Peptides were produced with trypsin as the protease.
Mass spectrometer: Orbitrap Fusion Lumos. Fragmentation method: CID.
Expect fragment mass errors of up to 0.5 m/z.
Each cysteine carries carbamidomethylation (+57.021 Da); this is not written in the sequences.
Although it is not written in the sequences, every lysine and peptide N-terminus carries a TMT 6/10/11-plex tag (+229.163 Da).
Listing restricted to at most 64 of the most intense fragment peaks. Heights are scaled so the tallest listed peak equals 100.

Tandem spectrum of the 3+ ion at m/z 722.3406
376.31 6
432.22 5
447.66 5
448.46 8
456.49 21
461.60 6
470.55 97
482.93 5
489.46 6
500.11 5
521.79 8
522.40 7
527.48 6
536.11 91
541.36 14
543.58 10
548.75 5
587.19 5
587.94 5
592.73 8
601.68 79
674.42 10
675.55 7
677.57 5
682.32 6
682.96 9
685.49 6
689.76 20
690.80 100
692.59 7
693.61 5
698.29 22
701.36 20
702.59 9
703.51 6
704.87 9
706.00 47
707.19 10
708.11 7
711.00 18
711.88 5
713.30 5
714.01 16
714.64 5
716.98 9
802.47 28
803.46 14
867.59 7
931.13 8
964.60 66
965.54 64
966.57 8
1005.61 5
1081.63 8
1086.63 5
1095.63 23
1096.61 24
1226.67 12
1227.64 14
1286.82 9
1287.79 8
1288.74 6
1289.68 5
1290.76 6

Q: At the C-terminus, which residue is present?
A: That is arginine (R).

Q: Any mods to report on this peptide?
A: Modifications to report: none.

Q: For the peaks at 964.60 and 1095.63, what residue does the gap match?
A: The spacing comes out at 131.03. That corresponds to methionine (M), residue mass 131.04.

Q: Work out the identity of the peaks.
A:
964.60: y8
482.93: y8++
1095.63: y9 +M
1226.67: y10 +M
682.32: y11++ +H
432.22: b2 +AM
674.42: b4 +NQ
802.47: b5 +Q
470.55: b6++ +H
536.11: b7++ +M
601.68: b8++ +M
803.46: b5 iso1

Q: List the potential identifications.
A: AMNQQHMMPSQAFQMR
ID confidence: confident, 98%